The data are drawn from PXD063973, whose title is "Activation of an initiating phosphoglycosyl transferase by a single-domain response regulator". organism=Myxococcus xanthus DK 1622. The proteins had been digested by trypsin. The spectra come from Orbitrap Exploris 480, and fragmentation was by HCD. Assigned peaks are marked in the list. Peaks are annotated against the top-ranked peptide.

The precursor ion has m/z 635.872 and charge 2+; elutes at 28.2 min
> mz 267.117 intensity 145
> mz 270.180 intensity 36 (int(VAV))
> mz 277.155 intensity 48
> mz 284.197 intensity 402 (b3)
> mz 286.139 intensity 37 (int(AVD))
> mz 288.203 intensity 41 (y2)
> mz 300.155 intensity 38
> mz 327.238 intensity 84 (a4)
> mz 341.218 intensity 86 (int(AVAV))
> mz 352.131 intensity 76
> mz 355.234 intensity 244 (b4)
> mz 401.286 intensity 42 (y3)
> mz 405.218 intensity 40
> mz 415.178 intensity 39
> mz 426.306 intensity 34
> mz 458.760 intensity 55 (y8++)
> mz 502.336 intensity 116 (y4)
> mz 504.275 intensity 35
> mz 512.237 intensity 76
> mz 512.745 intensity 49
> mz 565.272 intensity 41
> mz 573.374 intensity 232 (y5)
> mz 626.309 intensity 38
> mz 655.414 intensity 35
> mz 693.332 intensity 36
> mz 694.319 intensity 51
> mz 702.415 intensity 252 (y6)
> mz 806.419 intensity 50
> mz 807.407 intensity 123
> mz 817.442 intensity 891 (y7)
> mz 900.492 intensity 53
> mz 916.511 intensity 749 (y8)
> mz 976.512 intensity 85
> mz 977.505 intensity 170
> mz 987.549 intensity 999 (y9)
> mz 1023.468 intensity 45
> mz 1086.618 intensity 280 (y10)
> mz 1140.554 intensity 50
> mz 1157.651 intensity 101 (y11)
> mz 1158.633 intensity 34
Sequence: LAVAVDEATLLR, very strong
PTMs: none | Chemical formula: C56H99N15O18 | Calculated monoisotopic mass: 1269.7293 Da | Matched intensity: 77% | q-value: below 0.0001 | From protein: DUF6484 domain-containing protein (MXAN_1304, Q1DCR2)